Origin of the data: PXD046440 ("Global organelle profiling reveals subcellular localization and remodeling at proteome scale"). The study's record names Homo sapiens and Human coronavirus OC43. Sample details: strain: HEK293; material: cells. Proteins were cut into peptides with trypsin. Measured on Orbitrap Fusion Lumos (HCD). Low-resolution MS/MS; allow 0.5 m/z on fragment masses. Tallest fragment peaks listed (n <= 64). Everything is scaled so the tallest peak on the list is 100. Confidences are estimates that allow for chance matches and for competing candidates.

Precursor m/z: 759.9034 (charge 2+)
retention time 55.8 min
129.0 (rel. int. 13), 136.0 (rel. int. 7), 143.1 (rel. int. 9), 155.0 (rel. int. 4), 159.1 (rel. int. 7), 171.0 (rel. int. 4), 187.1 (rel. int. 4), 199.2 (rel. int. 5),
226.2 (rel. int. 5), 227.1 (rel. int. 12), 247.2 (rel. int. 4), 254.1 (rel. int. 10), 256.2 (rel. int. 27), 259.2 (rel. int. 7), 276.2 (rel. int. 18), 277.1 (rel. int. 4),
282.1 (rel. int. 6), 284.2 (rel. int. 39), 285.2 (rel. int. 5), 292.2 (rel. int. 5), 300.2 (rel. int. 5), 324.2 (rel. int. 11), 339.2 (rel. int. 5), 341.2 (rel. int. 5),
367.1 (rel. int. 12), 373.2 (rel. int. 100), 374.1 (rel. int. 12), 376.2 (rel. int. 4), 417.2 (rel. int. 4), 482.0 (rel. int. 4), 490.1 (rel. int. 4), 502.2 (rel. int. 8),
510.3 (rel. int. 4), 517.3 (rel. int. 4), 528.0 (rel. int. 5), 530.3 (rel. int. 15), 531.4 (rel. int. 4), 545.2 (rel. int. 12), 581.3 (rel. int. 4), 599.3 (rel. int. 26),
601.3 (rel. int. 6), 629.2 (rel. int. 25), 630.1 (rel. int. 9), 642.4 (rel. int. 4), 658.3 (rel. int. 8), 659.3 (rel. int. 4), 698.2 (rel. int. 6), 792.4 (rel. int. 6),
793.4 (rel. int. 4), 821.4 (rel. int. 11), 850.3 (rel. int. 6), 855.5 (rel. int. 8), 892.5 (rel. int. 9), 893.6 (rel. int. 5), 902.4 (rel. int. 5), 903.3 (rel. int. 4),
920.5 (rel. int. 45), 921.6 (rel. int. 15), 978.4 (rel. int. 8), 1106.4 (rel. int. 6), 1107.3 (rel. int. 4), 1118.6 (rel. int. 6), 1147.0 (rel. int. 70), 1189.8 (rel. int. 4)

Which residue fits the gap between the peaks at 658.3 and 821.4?
The separation is 163.1, consistent with tyrosine (Y) at residue mass 163.1.

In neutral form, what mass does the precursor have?
(m/z − 1.00728) × 2 = 1517.792 Da.

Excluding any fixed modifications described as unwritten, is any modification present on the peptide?
None.

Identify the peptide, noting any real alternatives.
KYPGVIYVPEPWA (almost certain, 99%)

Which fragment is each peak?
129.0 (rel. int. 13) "?", 136.0 (rel. int. 7) "Y immonium", 143.1 (rel. int. 9) "?", 155.0 (rel. int. 4) "?", 159.1 (rel. int. 7) "W immonium", 171.0 (rel. int. 4) "?", 187.1 (rel. int. 4) "?", 199.2 (rel. int. 5) "?",
226.2 (rel. int. 5) "?", 227.1 (rel. int. 12) "?", 247.2 (rel. int. 4) "?", 254.1 (rel. int. 10) "?", 256.2 (rel. int. 27) "?", 259.2 (rel. int. 7) "?", 276.2 (rel. int. 18) "y2", 277.1 (rel. int. 4) "?",
282.1 (rel. int. 6) "?", 284.2 (rel. int. 39) "?", 285.2 (rel. int. 5) "?", 292.2 (rel. int. 5) "b2", 300.2 (rel. int. 5) "?", 324.2 (rel. int. 11) "?", 339.2 (rel. int. 5) "?", 341.2 (rel. int. 5) "?",
367.1 (rel. int. 12) "?", 373.2 (rel. int. 100) "y3", 374.1 (rel. int. 12) "y3 M+1", 376.2 (rel. int. 4) "?", 417.2 (rel. int. 4) "?", 482.0 (rel. int. 4) "?", 490.1 (rel. int. 4) "?", 502.2 (rel. int. 8) "y4",
510.3 (rel. int. 4) "?", 517.3 (rel. int. 4) "a5", 528.0 (rel. int. 5) "?", 530.3 (rel. int. 15) "?", 531.4 (rel. int. 4) "?", 545.2 (rel. int. 12) "b5", 581.3 (rel. int. 4) "y5-H2O", 599.3 (rel. int. 26) "y5",
601.3 (rel. int. 6) "?", 629.2 (rel. int. 25) "?", 630.1 (rel. int. 9) "?", 642.4 (rel. int. 4) "?", 658.3 (rel. int. 8) "b6", 659.3 (rel. int. 4) "b6 M+1", 698.2 (rel. int. 6) "y6", 792.4 (rel. int. 6) "?",
793.4 (rel. int. 4) "?", 821.4 (rel. int. 11) "b7", 850.3 (rel. int. 6) "?", 855.5 (rel. int. 8) "?", 892.5 (rel. int. 9) "a8", 893.6 (rel. int. 5) "?", 902.4 (rel. int. 5) "b8-H2O", 903.3 (rel. int. 4) "?",
920.5 (rel. int. 45) "b8", 921.6 (rel. int. 15) "b8 M+1", 978.4 (rel. int. 8) "?", 1106.4 (rel. int. 6) "?", 1107.3 (rel. int. 4) "?", 1118.6 (rel. int. 6) "a10", 1147.0 (rel. int. 70) "?", 1189.8 (rel. int. 4) "?"

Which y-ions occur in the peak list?
y2, y3, y4, y5 and y6.

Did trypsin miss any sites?
1 missed, following K1.

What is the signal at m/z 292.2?
You are looking at b2 at m/z 292.2, which corresponds to the first 2 residues (KY), charge 1+.

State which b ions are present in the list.
b2, b5, b6, b7 and b8.